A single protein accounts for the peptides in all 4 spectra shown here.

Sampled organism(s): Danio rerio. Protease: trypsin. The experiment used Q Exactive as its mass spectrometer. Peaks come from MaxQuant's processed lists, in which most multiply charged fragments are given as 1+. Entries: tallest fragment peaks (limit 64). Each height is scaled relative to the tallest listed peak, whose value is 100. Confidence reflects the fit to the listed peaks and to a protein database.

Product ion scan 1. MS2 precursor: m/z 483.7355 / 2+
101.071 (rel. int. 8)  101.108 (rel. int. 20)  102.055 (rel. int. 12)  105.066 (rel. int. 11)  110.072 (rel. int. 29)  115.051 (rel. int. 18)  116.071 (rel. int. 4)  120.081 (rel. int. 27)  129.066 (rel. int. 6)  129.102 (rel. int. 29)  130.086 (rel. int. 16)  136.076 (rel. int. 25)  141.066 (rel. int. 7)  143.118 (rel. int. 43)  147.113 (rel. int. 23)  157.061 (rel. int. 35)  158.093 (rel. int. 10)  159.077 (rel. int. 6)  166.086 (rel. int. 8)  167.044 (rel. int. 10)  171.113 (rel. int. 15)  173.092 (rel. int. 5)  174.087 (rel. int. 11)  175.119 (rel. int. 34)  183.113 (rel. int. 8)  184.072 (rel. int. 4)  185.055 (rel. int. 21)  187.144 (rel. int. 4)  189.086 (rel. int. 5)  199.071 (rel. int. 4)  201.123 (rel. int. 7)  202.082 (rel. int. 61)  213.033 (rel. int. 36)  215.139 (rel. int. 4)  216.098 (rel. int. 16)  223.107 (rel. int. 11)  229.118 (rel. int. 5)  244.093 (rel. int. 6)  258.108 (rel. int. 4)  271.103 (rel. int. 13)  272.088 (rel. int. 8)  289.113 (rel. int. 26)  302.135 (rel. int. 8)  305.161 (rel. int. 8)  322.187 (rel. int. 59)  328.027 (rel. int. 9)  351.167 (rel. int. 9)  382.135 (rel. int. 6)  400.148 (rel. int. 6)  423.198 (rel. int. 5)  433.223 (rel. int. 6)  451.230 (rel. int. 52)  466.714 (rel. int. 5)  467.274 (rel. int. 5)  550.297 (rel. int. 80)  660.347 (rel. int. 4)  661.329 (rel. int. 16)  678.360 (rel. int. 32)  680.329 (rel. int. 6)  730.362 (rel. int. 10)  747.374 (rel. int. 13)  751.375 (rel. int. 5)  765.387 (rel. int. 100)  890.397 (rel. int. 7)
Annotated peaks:
ion	m/z
y_1 +R	175.119
y_2 +F	322.187
y_3 +E	451.230
y_4 +V	550.297
y_5 +Q	678.360
y_6 +S	765.387
b_2 +SN	202.082
b_3 +S	289.113
y_1-NH3	158.093
y_2-NH3	305.161
y_3-H2O	433.223
y_5-H2O	660.347
y_5-NH3	661.329
y_6-H2O	747.374
b_2-H2O	184.072
b_2-NH3	185.055
b_3-H2O	271.103
b_3-NH3	272.088
b_4-NH3	400.148
a_2	174.087
internal VE-CO	201.123
internal SQ	216.098
internal VE	229.118
immonium Q	101.071
immonium E	102.055
immonium F	120.081
Possible peptides: {"SNSQVEFR": "almost certain"}

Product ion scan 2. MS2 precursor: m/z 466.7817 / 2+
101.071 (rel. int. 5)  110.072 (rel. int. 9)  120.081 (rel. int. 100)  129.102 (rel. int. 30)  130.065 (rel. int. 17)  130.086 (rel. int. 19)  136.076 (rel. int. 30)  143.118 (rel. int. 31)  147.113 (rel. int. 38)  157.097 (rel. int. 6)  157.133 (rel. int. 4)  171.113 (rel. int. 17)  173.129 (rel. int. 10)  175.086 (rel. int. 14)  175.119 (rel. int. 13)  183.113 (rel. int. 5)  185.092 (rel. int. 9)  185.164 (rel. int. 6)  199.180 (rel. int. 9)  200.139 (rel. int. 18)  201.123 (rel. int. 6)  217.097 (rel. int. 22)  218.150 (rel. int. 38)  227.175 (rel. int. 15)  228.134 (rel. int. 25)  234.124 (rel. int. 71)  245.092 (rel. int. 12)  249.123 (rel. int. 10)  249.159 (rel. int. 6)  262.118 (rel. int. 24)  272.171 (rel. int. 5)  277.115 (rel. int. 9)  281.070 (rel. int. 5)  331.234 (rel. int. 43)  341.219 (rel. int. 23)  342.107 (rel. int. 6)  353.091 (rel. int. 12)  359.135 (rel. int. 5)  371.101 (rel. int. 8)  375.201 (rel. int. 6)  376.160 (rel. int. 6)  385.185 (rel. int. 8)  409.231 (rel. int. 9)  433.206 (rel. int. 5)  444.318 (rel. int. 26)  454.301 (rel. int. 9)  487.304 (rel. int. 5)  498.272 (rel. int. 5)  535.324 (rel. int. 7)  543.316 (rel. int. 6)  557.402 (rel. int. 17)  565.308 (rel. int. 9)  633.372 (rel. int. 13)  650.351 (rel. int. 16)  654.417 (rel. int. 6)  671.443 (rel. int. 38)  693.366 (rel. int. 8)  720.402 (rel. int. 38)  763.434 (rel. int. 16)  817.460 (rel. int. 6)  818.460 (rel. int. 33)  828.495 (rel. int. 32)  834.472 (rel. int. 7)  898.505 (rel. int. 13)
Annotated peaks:
ion	m/z
y_1 +K	147.113
y_2 +A	218.150
y_3 +L	331.234
y_4 +I	444.318
y_5 +I	557.402
y_6 +N	671.443
b_2 +NF	262.118
b_3 +N	376.160
y_1-H2O	129.102
y_1-NH3	130.086
y_2-H2O	200.139
y_2-NH3	201.123
y_6-NH3	654.417
b_2-NH3	245.092
b_3-NH3	359.135
a_2	234.124
internal II-CO	199.180
internal II	227.175
internal NI	228.134
internal NII	341.219
internal FNI	375.201
internal NIIL	454.301
immonium F	120.081
Possible peptides: {"NFNIILAK": "almost certain"}

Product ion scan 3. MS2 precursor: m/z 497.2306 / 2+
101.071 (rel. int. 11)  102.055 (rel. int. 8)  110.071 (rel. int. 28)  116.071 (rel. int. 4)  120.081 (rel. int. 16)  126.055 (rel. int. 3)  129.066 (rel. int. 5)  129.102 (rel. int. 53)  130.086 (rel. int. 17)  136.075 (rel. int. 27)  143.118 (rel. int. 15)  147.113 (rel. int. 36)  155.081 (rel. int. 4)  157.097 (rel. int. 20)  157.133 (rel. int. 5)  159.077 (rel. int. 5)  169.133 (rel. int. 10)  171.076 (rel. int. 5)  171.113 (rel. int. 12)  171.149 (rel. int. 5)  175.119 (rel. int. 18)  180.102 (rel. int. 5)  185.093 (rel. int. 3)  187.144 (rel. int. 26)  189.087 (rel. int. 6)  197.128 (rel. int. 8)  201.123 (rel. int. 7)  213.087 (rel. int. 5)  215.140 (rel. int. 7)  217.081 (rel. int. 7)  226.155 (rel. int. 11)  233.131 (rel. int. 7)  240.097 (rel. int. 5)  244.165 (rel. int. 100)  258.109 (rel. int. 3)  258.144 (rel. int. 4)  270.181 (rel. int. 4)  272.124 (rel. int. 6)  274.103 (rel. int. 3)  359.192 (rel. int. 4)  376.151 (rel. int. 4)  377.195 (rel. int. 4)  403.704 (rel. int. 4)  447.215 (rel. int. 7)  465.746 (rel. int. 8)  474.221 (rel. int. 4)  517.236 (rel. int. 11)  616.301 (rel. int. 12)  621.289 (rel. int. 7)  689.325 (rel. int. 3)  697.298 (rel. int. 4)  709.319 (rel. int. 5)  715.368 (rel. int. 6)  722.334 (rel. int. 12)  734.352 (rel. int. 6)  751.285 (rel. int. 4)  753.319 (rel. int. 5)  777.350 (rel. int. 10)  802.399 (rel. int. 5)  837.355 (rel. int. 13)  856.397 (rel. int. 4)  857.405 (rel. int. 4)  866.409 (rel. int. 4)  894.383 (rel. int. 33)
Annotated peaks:
ion	m/z
y_1 +K	147.113
y_2 +P	244.165
y_3 +D	359.192
y_4 +D	474.221
y_5 +F	621.289
y_6 +T	722.334
y_7 +D	837.355
y_8 +G	894.383
b_2 +VG	157.097
b_3 +D	272.124
y_1-NH3	130.086
y_2-H2O	226.155
a_2	129.102
internal DP-CO	185.093
internal DT-CO	189.087
internal DP	213.087
internal DT	217.081
internal GDT	274.103
immonium F	120.081
Possible peptides: {"VGDTFDDPK": "almost certain"}

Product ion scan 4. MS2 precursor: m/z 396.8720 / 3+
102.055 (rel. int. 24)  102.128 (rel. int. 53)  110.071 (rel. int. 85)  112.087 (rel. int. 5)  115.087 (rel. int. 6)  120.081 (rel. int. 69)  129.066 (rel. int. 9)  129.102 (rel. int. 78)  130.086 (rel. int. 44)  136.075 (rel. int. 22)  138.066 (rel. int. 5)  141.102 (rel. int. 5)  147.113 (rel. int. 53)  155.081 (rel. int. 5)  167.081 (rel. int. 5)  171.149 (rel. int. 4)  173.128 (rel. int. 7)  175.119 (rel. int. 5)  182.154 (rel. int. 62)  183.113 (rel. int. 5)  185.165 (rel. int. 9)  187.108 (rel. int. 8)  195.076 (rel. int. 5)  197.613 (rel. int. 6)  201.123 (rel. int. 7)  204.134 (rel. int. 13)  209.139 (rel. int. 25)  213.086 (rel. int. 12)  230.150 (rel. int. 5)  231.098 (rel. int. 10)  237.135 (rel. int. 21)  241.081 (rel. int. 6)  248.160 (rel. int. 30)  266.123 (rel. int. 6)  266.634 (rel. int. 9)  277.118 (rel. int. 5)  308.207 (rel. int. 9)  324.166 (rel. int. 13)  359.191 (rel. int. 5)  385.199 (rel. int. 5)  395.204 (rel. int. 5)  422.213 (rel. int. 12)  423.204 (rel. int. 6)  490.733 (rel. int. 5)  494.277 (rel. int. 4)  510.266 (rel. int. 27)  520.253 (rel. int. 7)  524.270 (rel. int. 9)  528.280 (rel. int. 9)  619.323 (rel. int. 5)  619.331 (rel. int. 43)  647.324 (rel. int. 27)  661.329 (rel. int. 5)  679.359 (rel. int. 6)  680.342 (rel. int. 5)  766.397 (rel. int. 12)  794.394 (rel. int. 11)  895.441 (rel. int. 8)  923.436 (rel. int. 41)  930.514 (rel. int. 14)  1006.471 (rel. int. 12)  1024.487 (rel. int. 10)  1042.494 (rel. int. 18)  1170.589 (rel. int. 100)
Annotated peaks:
ion	m/z
y_1 +K	147.113
y_2 +T	248.160
y_4 +FE	524.270
y_5 +H	661.329
y_7 +LR	930.514
b_4	528.280
b_8	1042.494
y_1-H2O	129.102
y_1-NH3	130.086
y_2-H2O	230.150
y_3-H2O	359.191
b_2-H2O	241.081
b_4-H2O	510.266
b_5-H2O	647.324
b_5-H2O^2	324.166
b_6-H2O	794.394
b_7-H2O	923.436
b_8-H2O	1024.487
a_1	102.055
a_2	231.098
internal FE	277.118
immonium H	110.071
immonium R-NH3	112.087
immonium F	120.081
Possible peptides: {"EELRHFETK": "almost certain"}

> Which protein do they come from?
Alpha-2-macroglobulin receptor-associated protein precursor (lrpap1, A0A8M1PJ59).

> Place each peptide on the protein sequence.
SNSQVEFR (32-39), NFNIILAK (98-105), VGDTFDDPK (129-137), EELRHFETK (265-273).

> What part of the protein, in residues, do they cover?
A total of 34 of 345 residues (10%).